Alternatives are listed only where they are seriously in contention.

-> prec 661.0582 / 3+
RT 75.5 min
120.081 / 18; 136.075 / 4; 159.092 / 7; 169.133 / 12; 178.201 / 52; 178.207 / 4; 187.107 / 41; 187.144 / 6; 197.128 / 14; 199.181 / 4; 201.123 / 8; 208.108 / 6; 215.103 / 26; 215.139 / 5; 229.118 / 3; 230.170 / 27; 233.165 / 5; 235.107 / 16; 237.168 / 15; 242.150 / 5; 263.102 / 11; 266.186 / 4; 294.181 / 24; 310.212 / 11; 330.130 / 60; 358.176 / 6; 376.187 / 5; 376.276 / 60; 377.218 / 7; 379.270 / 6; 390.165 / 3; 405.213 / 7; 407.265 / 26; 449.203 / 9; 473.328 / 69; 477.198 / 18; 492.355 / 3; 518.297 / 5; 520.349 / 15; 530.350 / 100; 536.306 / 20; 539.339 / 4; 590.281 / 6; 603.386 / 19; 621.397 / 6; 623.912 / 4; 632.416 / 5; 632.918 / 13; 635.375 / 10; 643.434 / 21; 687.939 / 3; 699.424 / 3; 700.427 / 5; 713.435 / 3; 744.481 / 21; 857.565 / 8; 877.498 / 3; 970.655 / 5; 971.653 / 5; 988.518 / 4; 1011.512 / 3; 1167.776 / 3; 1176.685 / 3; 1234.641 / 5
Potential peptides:
1. DVDFIQPPVLLTLGPK[TMT6plex] (99%)
PTMs: a TMT 6/10/11-plex tag on K16
Elemental formula: C91[13C]4H154N19[15N]O25
Calculated mass: 1980.1499 Da
Precursor mass error: +1.5 ppm
Matched intensity: 74%
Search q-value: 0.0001
Order taken from the database: D1-V2, P7-V9
Assignments:
* 376.276 = y1
* 473.328 = y2
* 237.168 = y2++
* 530.350 = y3
* 643.434 = y4
* 744.481 = y5
* 857.565 = y6
* 970.655 = y7
* 632.416 = y10++
* 215.103 = b2
* 330.130 = b3
* 477.198 = b4
* 590.281 = b5
* 1011.512 = b9
* 187.107 = a2
* 449.203 = a4
* 169.133 = internal-PV-CO
* 187.144 = internal-LT-CO
* 197.128 = internal-PV
* 215.139 = internal-LT
* 235.107 = internal-DF-CO
* 242.150 = internal-IQ
* 263.102 = internal-DF
* 294.181 = internal-PPV
* 310.212 = internal-PVL
* 376.187 = internal-DFI
* 407.265 = internal-PPVL
* 520.349 = internal-PPVLL
* 621.397 = internal-PPVLLT
* 120.081 = imm. F
* 230.170 = tag ion
* 971.653 = y7 isotope

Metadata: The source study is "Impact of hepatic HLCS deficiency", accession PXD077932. The analysed material came from Mus musculus. Conditions of this sample: run type: fraction series; material: liver; genotype: Hlcs floxed; time: 24 h fasted; tmt mix: eGFP-injected control and iCre-injected Hlcs liver knockout; fraction: 8. Proteins were proteolysed with trypsin. Instrument: Orbitrap Fusion Lumos (fragmentation by HCD).